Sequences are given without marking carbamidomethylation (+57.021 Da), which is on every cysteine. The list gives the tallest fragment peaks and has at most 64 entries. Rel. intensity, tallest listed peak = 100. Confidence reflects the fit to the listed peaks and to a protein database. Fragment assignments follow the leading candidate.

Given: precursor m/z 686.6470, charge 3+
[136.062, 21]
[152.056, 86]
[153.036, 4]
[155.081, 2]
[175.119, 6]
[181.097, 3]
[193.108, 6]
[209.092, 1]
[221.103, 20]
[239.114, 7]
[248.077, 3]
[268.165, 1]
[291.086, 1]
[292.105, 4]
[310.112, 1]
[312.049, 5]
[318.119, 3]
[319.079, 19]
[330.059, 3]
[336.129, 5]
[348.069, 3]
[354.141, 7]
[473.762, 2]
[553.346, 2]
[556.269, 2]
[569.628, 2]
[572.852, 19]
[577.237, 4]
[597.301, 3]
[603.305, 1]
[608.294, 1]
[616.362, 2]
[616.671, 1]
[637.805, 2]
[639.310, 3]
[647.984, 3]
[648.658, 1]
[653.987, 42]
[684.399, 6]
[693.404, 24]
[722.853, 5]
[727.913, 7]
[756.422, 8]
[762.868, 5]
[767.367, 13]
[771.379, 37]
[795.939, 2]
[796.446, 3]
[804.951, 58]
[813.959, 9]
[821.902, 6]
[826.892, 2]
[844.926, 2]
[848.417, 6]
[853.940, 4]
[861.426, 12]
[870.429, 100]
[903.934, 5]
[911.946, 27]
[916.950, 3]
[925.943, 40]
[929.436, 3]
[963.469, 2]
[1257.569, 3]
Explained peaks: internal PG = 155.081; y1 = 175.119; b2-H3PO4 = 221.103; internal PGI = 268.165; a2 = 291.086; b2 = 319.079; b6²⁺ = 336.129; y10²⁺ = 556.269; b11-H3PO4²⁺ = 597.301; y11²⁺ = 637.805; p-H3PO4³⁺ = 653.987; y13²⁺ = 722.853; y14-NH3²⁺ = 762.868; y7 = 767.367; y14²⁺ = 771.379; y15²⁺ = 821.902; y16-H2O²⁺ = 861.426; y16²⁺ = 870.429; y17-H3PO4²⁺ = 911.946; y9-NH3 = 963.469; y11-NH3 = 1257.569
Best candidate: HT(ph)PTPGIYMGRPTYGSSR (prob. 99%)
Formula: C86H133N26O29PS; Theoretical neutral mass: 2056.9190 Da; Intensity explained: 45%; From protein: Transformer-2 protein homolog beta (TRA2B, P62995); Taxon: Homo sapiens; Observed mass: 2056.919 Da; Peptide ends: one end was not made by the enzyme; Stretches of unproven order: H1-T2, M9-R11, P12-S17

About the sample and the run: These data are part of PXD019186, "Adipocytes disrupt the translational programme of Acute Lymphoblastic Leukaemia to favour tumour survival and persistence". Species sampled: Homo sapiens. Experimental condition: strain: Nalm-6; material: leukaemia cells isolated from co-culture; health: acute lymphoblastic leukaemia; medium: RPMI 1640 with 10% FBS; extract: phosphopeptides (TiO2 enrichment). The proteins were cleaved with trypsin. The instrument was Q Exactive.